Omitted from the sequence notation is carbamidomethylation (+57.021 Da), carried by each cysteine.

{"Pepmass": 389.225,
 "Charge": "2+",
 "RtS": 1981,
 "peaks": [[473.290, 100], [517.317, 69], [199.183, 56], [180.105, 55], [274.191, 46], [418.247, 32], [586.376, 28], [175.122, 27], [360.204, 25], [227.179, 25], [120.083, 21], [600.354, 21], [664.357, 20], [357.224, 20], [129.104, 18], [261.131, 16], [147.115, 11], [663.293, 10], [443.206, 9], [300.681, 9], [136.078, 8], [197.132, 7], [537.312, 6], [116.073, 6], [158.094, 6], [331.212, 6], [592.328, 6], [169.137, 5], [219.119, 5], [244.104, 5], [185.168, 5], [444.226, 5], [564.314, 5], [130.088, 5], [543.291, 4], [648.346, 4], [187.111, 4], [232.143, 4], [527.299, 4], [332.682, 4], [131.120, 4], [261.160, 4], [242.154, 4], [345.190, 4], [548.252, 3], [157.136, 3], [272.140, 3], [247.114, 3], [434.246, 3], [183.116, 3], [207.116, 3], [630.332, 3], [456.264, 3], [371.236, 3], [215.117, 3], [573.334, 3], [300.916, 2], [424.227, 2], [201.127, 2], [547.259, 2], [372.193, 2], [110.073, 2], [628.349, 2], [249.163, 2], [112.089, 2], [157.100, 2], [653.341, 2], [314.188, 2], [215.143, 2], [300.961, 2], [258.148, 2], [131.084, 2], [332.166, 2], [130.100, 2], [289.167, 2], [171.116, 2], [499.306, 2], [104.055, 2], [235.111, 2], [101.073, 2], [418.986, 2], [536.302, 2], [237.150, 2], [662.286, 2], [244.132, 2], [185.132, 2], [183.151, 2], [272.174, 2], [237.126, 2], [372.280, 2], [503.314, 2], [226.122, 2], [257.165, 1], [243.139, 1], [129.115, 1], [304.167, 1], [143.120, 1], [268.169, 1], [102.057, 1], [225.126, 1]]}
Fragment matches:
mz,ion
175.122,y1 +R
232.143,y2 +G
331.212,y3 +V
418.247,y4 +S
517.317,y5 +V
664.357,y6 +M[+15.9949]
332.682,y6++
261.131,b2 +IM[+15.9949]
360.204,b3 +V
158.094,y1-NH3
215.117,y2-NH3
314.188,y3-NH3
499.306,y5-H2O
600.354,y6-CH4SO
300.681,y6-CH4SO++
197.132,b2-CH4SO
357.224,precursor-CH4SO++
226.122,internal SVG-H2O
244.132,internal SVG
104.055,imm(M)
112.089,imm(R-NH3)
129.115,imm(R)
Interpretation: IM[+15.9949]VSVGR (confident, 99%)
Modifications: oxidation on M2
Matched intensity: 33%
Cleavages seen: 6 of 6
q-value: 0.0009
Protein: Dihydrolipoyl dehydrogenase (lpdA, A0A1D2L484)
Residues: 281-287
Protein's organism: Brochothrix thermosphacta
Observed mass: 776.435 Da

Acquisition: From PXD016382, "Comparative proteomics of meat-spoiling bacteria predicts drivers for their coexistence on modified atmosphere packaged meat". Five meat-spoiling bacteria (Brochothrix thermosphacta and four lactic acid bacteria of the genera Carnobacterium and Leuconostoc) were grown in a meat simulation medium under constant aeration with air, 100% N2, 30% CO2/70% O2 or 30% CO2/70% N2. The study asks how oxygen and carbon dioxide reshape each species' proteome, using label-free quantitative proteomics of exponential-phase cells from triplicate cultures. Sample details: material: bacterial cells; medium: meat simulation medium; time: exponential growth phase. The protein sample was treated with trypsin for digestion. Fragmentation: HCD; instrument: Q Exactive HF-X.